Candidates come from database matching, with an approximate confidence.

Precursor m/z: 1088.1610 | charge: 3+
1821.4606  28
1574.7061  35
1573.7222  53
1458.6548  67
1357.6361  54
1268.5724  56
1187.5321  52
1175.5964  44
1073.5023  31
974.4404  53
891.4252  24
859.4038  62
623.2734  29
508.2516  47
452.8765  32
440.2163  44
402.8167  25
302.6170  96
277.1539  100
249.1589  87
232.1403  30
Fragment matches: y2 232.1403, a2 249.1589, b2 277.1539, b3 440.2163, y4 508.2516, y5 623.2734, y7 859.4038, y8 974.4404, y9 1073.5023, y10 1187.5321, y24++ 1268.5724, y12 1357.6361, y14 1573.7222
Candidate: YLYASEGGEGVDAYTIDTGINVDHVDFEGR [probable]
Molecular formula: C143H208N36O52
Mass error: -3.9 ppm
Share of listed intensity explained: 67%
Backbone bonds with an ion: 12 of 29
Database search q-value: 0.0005
Source protein: Peptidase S8/S53 domain-containing protein (ASPBRDRAFT_54314, A0A1L9ULD7)
Protein positions: 165-194
Order taken from the database: Y1-L2, A4-E6, G7-I16, D17-T18, G19-I20, H24-V25, F27-E28, G29-R30

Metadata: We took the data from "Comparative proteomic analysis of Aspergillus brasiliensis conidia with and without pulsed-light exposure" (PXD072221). The specimen is from Aspergillus brasiliensis CBS 101740. Shotgun proteomics compared Aspergillus brasiliensis conidia exposed to a high-fluence pulsed-light treatment (xenon lamp) with untreated conidia, to assess molecular alterations such as oxidative damage. Four biological replicates per condition, label-free. Conditions of this sample: strain: CBS 101740; material: conidia; treatment: pulsed light; dose: 1.24 J/cm2. Proteolysis: trypsin. Mass spectrometer: Q Exactive HF.